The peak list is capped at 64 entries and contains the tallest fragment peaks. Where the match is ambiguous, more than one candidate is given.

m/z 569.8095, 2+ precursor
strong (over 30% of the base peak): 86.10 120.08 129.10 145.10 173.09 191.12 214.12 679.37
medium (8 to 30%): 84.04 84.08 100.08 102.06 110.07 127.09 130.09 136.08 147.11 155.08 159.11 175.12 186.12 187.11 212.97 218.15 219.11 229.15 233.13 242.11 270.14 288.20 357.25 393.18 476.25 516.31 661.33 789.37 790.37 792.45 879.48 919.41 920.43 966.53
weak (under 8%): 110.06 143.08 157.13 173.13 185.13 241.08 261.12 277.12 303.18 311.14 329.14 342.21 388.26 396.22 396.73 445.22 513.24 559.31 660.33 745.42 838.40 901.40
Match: ATSSLYQAVAK
Estimated probability: 99%
Competing matches: none found
Modified residues: none; Formula: C50H83N13O17; Error: +1.3 ppm; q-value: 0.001; Measured neutral mass: 1137.604 Da; Termini: one end was not made by the enzyme; Residues whose order the peaks leave open: A1-T2, A8-V9
Labelled peaks: 147.11 -> y_1, 218.15 -> y_2, 388.26 -> y_4, 516.31 -> y_5, 679.37 -> y_6, 792.45 -> y_7, 396.73 -> y_7^2, 879.48 -> y_8, 966.53 -> y_9, 173.09 -> b_2, 129.10 -> y_1-18, 130.09 -> y_1-17, 155.08 -> b_2-18, 242.11 -> b_3-18, 329.14 -> b_4-18, 145.10 -> a_2, 476.25 -> internal LYQA, 84.04 -> immonium Q-17, 84.08 -> immonium K-17, 86.10 -> immonium L/I, 136.08 -> immonium Y

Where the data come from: The sample comes from Bos taurus. Experimental condition: strain: German Holstein; material: kidney cortex and medulla; medium: total mixed ration, 15% crude protein. The protease here was trypsin. Mass spectrometer: Q Exactive HF.